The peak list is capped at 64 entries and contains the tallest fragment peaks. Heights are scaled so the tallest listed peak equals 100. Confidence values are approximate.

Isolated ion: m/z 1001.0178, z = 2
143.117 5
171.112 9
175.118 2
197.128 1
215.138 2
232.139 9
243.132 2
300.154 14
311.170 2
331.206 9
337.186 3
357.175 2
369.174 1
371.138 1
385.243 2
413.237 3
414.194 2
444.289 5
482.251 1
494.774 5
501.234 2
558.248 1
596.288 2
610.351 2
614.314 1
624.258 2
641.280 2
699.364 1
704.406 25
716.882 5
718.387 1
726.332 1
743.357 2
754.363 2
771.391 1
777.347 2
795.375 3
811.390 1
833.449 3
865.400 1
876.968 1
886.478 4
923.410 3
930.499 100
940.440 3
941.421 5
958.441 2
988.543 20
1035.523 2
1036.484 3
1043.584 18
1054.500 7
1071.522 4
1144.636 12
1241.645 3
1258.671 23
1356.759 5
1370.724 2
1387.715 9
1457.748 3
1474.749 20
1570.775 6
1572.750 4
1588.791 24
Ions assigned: 175.118 [y1 +R] | 232.139 [y2 +G] | 331.206 [y3 +V] | 444.289 [y4 +I] | 704.406 [y6 +PY] | 833.449 [y7 +E] | 930.499 [y8 +P] | 1043.584 [y9 +L] | 1144.636 [y10 +T] | 1258.671 [y11 +N] | 1387.715 [y12 +E] | 1474.749 [y13 +S] | 1588.791 [y14 +N] | 171.112 [b2 +GL] | 300.154 [b3 +E] | 413.237 [b4 +I] | 614.314 [b6 +NS] | 743.357 [b7 +E] | 958.441 [b9 +NT] | 1071.522 [b10 +L] | 1241.645 [y11-NH3] | 1570.775 [y14-H2O] | 726.332 [b7-NH3] | 940.440 [b9-H2O] | 941.421 [b9-NH3] | 1054.500 [b10-NH3] | 143.117 [a2] | 385.243 [a4] | 197.128 [internal TL-H2O] | 215.138 [internal TL] | 243.132 [internal LE] | 357.175 [internal EIN] | 699.364 [internal PEPYIV]
Possible identities: {"GLEINSENTLPEPYIVGR": "99%"}
Modified residues: none; Elemental formula: C88H141N23O30; Precursor error: -0.2 ppm; Bonds covered: 15 of 17; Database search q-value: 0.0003; Observed mass: 2000.021 Da; Residues the ladder does not order: G1-L2, P13-Y14

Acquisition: The biological source of the sample is Arabidopsis thaliana. The digest was prepared with trypsin. Spectra from Q Exactive.